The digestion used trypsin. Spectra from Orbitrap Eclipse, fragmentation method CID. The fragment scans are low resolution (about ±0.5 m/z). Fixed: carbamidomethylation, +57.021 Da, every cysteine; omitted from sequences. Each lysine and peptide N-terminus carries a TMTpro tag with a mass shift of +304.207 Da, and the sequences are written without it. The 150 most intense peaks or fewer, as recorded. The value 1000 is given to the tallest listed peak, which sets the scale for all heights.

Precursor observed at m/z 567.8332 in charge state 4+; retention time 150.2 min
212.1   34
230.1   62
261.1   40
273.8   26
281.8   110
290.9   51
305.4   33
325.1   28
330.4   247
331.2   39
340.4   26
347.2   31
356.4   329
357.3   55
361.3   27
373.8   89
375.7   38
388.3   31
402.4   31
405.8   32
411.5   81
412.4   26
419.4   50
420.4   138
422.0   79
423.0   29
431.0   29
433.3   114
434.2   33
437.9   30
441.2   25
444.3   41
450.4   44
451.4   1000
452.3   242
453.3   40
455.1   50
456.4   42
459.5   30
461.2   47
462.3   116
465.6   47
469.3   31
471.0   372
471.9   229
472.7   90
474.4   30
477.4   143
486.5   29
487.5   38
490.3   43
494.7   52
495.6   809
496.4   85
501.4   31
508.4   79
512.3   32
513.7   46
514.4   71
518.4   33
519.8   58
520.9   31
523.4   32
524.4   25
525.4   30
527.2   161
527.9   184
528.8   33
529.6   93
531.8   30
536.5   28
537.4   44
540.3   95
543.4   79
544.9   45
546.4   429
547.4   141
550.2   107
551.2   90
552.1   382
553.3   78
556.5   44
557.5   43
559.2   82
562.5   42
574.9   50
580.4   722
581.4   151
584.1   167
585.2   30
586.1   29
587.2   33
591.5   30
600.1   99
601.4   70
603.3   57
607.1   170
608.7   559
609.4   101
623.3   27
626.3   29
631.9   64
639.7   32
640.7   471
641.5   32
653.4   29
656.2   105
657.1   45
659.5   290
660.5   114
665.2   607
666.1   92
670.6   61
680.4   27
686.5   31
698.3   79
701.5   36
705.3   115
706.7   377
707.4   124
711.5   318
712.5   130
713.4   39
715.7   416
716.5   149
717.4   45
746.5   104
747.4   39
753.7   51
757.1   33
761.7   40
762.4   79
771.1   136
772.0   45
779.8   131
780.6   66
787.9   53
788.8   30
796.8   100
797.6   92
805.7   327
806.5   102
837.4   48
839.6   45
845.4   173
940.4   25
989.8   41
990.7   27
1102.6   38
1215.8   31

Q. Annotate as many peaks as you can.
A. 451.4 (y1), 580.4 (y2), 711.5 (y3), 356.4 (y3^2), 839.6 (y4), 420.4 (y4^2), 471.0 (y5^2), 584.1 (y7^2), 640.7 (y8^2), 705.3 (y9^2), 805.7 (y11^2), 433.3 (b1), 546.4 (b2), 659.5 (b3), 330.4 (b3^2), 746.5 (b4), 1102.6 (b7), 552.1 (b7^2), 1215.8 (b8), 608.7 (b8^2), 665.2 (b9^2), 715.7 (b10^2), 779.8 (b11^2), 706.7 (b10-H2O^2), 518.4 (a2), 434.2 (b1 13C), 452.3 (y1 13C), 547.4 (b2 13C), 581.4 (y2 13C), 660.5 (b3 13C), 712.5 (y3 13C), 747.4 (b4 13C)

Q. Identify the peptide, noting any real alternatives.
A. QLLSNELLLTQMEK
Assignment confidence: high, 99%